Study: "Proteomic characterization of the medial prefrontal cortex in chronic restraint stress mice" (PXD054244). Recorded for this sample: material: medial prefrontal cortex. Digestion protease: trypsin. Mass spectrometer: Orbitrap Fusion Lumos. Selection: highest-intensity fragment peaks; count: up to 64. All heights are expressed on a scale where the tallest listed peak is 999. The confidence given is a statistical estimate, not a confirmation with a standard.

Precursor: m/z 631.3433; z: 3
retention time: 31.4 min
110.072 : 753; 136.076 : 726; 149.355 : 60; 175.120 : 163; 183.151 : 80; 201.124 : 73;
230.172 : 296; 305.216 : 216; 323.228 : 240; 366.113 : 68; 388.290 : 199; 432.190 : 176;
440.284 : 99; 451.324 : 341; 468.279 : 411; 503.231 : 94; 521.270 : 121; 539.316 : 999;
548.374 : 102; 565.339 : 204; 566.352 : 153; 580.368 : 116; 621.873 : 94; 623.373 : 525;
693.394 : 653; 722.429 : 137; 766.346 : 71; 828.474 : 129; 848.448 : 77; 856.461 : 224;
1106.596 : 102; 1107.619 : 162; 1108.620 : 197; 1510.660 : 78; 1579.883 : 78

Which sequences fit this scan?
(+304.21)-YAPGYNAEVGDK(+304.21) (0.99)

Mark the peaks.
- 451.32: y1
- 566.35: y2
- 623.37: y3
- 468.28: b1
- 539.32: b2
- 693.39: b4
- 856.46: b5
- 440.28: a1
- 432.19: internal PGYN
- 503.23: internal PGYNA
- 136.08: imm Y
- 305.22: whole tag

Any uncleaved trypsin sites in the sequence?
Zero.

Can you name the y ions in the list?
y1, y2 and y3.